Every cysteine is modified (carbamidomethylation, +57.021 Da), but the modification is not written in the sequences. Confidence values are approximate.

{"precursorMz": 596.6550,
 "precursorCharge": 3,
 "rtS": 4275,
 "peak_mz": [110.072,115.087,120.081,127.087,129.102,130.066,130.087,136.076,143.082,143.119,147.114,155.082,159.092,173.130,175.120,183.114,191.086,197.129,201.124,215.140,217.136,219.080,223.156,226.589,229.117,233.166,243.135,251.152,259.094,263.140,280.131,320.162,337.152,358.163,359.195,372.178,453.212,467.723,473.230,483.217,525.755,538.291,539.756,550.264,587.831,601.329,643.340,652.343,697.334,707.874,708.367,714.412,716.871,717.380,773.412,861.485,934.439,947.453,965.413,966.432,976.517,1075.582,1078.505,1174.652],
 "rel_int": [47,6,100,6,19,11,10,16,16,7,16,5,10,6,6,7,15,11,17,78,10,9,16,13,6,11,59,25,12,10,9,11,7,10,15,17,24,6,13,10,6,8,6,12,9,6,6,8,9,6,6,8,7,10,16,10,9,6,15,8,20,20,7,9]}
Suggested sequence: LELQ[+0.9840]EVVDFLKNPDK [98%]
Mods: deamidation on Q4
Elemental formula: C81H130N18O27
Error: +4.4 ppm
Intensity explained: 55%
Bond coverage: 12 of 14
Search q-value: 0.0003
Precursor neutral mass: 1786.943 Da
Annotation: immonium F = 120.08, y1-H2O = 129.10, y1-NH3 = 130.09, y1 = 147.11, int. EV-CO = 201.12, a2 = 215.14, int. EV = 229.12, b2 = 243.14, int. Q[+0.9840]E = 259.09, int. Q[+0.9840]EV = 358.16, y3 = 359.20, int. ELQ[+0.9840] = 372.18, y4 = 473.23, y9²⁺ = 538.29, y10²⁺ = 587.83, y5 = 601.33, y11-H2O²⁺ = 643.34, y11²⁺ = 652.34, y12-H2O²⁺ = 707.87, y12-NH3²⁺ = 708.37, y6 = 714.41, y12²⁺ = 716.87, y13²⁺ = 773.41, y7 = 861.49, y8 = 976.52, y9 = 1075.58, y10 = 1174.65

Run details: Taxon: Arabidopsis thaliana. Experimental condition: strain: Col-0; genotype: wild type; treatment: 15N metabolic labelling. Digest: trypsin. Spectra were acquired by HCD fragmentation; the instrument was Orbitrap Exploris 240.